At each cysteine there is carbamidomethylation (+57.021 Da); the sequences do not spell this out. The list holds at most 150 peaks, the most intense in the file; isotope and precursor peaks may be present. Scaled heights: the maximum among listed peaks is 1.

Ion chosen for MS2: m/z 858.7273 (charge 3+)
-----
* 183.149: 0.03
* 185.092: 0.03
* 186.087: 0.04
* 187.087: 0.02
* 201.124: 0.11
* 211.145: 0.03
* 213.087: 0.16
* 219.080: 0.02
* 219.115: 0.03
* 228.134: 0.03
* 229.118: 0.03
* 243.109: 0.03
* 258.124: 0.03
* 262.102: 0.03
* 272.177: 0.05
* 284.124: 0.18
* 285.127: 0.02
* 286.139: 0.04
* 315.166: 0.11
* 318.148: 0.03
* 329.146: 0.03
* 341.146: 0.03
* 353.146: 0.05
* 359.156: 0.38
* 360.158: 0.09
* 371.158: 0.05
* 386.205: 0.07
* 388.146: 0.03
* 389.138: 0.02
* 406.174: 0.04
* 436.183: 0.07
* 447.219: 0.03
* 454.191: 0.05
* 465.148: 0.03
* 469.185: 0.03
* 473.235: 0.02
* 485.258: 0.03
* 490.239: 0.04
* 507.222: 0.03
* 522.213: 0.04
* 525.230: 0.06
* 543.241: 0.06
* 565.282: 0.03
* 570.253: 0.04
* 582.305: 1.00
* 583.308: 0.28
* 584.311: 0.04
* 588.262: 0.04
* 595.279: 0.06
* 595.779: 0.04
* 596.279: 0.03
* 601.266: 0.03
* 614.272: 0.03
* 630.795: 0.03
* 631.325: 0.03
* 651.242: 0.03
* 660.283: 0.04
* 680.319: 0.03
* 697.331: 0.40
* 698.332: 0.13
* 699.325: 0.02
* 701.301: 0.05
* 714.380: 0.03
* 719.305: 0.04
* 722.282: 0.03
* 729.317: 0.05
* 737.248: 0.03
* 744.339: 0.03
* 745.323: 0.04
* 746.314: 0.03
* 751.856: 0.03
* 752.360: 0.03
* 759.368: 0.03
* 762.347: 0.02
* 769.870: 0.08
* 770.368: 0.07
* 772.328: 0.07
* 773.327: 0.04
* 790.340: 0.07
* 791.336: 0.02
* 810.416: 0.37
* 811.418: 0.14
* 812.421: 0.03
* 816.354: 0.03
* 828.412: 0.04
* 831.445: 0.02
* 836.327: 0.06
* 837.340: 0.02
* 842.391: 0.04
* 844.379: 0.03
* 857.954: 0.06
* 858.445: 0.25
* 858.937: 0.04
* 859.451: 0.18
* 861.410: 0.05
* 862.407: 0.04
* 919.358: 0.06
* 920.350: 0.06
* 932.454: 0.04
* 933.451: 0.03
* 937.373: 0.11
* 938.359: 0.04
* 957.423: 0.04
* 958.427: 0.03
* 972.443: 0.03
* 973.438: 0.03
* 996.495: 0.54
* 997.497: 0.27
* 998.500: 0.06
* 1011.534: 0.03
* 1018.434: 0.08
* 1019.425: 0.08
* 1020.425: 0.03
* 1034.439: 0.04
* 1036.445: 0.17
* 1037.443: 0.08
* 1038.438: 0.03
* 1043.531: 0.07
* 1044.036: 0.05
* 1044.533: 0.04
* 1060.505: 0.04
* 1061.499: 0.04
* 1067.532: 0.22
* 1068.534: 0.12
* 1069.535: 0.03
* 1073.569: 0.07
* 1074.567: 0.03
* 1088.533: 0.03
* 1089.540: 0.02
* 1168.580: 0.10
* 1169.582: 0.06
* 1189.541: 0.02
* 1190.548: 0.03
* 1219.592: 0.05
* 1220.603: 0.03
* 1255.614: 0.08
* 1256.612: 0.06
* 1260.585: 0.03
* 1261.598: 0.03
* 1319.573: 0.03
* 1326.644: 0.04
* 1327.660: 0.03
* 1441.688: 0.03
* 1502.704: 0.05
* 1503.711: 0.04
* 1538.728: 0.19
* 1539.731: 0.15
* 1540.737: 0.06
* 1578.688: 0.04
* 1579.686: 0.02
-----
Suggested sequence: SINASDMAM[Oxidation]VPDASTAWIDPFYR [99%]
Modifications: oxidation on M9 | Formula: C113H168N28O37S2 | Calculated mass: 2573.1567 Da | Mass error: +1.3 ppm | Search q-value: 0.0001 | Residues the ladder does not order: S1-I2, P20-R23
Fragment annotation: 185.092 internal PD-CO, 186.087 internal NA, 201.124 b(2), 213.087 internal PD, 219.080 internal AM[Oxidation], 228.134 internal IN, 229.118 internal ID, 258.124 internal AW, 284.124 internal PDA, 285.127 internal PDA isotope, 315.166 b(3), 318.148 internal AM[Oxidation]V, 360.158 internal DPF, 371.158 internal PDAS, 386.205 b(4), 388.146 internal NASD, 465.148 internal DMAM[Oxidation], 473.235 b(5), 490.239 y(7)-NH3++, 543.241 internal PDASTA, 565.282 y(4)-NH3, 570.253 b(6)-H2O, 582.305 y(4), 583.308 y(4) isotope, 584.311 y(4) 2nd isotope, 588.262 b(6), 697.331 y(5), 698.332 y(5) isotope, 719.305 b(7), 762.347 a(8), 769.870 y(13)++, 770.368 y(13)++ isotope, 772.328 b(8)-H2O, 773.327 b(8)-H2O isotope, 790.340 b(8), 791.336 b(8) isotope, 810.416 y(6), 811.418 y(6) isotope, 812.421 y(6) 2nd isotope, 919.358 b(9)-H2O, 920.350 b(9)-NH3, 937.373 b(9), 972.443 b(10)-CH4SO, 996.495 y(7), 997.497 y(7) isotope, 998.500 y(7) 2nd isotope, 1018.434 b(10)-H2O, 1036.445 b(10), 1037.443 b(10) isotope, 1038.438 b(10) 2nd isotope, 1067.532 y(8), 1068.534 y(8) isotope, 1069.535 y(8) 2nd isotope, 1168.580 y(9), 1169.582 y(9) isotope, 1255.614 y(10), 1256.612 y(10) isotope, 1319.573 b(13), 1326.644 y(11), 1441.688 y(12), 1538.728 y(13), 1539.731 y(13) isotope, 1540.737 y(13) 2nd isotope, 1578.688 b(16), 1579.686 b(16) isotope

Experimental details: Sample details: organism: Synechococcus; treatment: cyanophage infection. Digestion of the proteins employed trypsin. Spectra were recorded on Q Exactive using HCD fragmentation.